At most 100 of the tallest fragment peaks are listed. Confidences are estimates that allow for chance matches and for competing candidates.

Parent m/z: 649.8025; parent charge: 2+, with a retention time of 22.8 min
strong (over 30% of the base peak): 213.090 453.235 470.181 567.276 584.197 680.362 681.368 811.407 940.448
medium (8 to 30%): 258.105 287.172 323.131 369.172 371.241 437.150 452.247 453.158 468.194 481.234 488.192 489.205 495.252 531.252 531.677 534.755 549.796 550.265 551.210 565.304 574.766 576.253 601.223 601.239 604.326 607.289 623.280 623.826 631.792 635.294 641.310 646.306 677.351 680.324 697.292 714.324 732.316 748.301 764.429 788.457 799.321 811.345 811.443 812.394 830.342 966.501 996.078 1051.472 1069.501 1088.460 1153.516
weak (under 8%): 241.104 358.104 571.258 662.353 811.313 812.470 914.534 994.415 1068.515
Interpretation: ETQEMLDFASK
ID confidence: confident, 99%
Mods: none
Chemical formula: C55H87N13O21S
Calculated mass: 1297.5860 Da
Precursor mass error: +3.4 ppm
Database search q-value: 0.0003
Residues the ladder does not order: E1-T2, A9-K11
Assigned peaks: {"213.090": "b2-H2O", "287.172": "y3-H2O", "452.247": "y4", "470.181": "b4-H2O", "488.192": "b4", "534.755": "y9^2", "567.276": "y5", "601.223": "b5-H2O", "662.353": "y6-H2O", "680.362": "y6", "714.324": "b6-H2O", "732.316": "b6", "811.407": "y7", "940.448": "y8", "994.415": "b8", "1051.472": "y9-NH3", "1068.515": "y9"}

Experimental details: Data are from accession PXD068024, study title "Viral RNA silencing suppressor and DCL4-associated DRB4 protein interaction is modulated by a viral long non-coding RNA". Taxon: Nicotiana benthamiana. The sample: material: leaf; treatment: TurboID-EYFP-p14 (bait); extract: streptavidin enrichment of biotinylated proteins; dose: 200 µM biotin; time: 40 h post-infiltration plus 6 h biotin; method: timsTOF Pro 2, DDA. Enzyme used for proteolysis: trypsin.